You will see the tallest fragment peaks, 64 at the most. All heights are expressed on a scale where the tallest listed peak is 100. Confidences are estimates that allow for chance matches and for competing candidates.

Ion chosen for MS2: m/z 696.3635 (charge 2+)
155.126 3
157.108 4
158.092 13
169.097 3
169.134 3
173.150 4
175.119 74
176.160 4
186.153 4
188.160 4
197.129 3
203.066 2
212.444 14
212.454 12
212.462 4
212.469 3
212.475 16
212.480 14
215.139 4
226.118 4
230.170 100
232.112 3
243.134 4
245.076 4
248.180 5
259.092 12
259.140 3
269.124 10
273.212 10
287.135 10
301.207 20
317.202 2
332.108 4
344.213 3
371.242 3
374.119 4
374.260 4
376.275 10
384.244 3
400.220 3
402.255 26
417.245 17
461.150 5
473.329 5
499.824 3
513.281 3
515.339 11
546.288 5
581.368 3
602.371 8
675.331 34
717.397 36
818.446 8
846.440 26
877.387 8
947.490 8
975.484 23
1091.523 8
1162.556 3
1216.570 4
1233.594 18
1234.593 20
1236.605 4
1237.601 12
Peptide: [TMT6plex]-ATISDEEIER (firm, 99%)
Elemental formula: C55[13C]4H99N14[15N]O23; Matched intensity: 71%; Protein match: Charged multivesicular body protein 2b (Chmp2b, Q8BJF9); Residues: 196-205
Assignments: y1-H2O 157.11, y1-NH3 158.09, y1 175.12, internal TI-H2O 197.13, internal SD 203.07, internal TI 215.14, whole tag 230.17, internal EI 243.13, internal DE 245.08, internal EE 259.09, a1 273.21, y2-NH3 287.14, b1 301.21, internal SDE 332.11, internal DEE 374.12, a2 374.26, b2-H2O 384.24, y3-NH3 400.22, b2 402.26, y3 417.25, internal SDEE 461.15, b3 515.34, y4 546.29, b4 602.37, y5 675.33, b5 717.40, a6 818.45, b6 846.44, y7 877.39, a7 947.49, b7 975.48, y9 1091.52

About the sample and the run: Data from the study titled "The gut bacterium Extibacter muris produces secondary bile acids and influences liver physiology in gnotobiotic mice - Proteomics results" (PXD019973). Taxonomy: Mus musculus. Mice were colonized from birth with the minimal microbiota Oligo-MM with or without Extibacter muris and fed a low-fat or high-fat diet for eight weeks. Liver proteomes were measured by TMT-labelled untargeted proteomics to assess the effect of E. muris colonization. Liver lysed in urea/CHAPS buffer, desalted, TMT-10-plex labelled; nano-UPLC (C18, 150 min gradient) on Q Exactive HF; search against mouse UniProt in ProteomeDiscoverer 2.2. Recorded for this sample: material: liver. Protein cleavage by trypsin. Data were collected on Q Exactive HF.